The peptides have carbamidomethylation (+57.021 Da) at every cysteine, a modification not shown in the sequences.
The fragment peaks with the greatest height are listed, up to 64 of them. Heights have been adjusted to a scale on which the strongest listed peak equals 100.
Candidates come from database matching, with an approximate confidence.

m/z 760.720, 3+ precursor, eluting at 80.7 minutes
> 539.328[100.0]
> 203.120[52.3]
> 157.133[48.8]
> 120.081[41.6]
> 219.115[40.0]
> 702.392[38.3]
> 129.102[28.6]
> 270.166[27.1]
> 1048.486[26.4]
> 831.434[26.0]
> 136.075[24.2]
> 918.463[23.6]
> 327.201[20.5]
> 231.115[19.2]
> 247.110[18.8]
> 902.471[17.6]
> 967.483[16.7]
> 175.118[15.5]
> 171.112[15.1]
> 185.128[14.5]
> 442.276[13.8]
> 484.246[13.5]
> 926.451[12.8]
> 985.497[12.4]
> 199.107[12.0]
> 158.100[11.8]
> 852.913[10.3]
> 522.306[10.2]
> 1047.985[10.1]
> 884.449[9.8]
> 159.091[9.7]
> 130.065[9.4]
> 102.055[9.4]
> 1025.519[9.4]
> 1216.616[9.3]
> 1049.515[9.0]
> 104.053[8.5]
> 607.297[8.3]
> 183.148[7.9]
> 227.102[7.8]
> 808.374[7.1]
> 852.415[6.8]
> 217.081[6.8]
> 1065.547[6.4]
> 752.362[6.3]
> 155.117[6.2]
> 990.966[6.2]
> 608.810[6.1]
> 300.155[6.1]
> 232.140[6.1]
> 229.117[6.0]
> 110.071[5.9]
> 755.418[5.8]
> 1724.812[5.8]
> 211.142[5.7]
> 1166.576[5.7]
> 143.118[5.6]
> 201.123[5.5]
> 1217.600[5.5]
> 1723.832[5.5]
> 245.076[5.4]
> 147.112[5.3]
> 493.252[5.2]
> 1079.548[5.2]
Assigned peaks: nothing assigned
Plausible peptides: unassigned
Precursor neutral mass: 2279.138 Da

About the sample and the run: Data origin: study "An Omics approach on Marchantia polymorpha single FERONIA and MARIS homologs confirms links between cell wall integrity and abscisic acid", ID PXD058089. The sample was prepared from Marchantia polymorpha. The sample: run type: fraction series; material: thallus with rhizoids; pooled conditions: Tak-1, Tak-2, Mpfer-1, Mpmri-1; extract: strong cation exchange fractionation; fraction: SCX fraction 8. Protein digestion was performed with trypsin. The instrument in this experiment was Q Exactive Plus; ions were fragmented by HCD.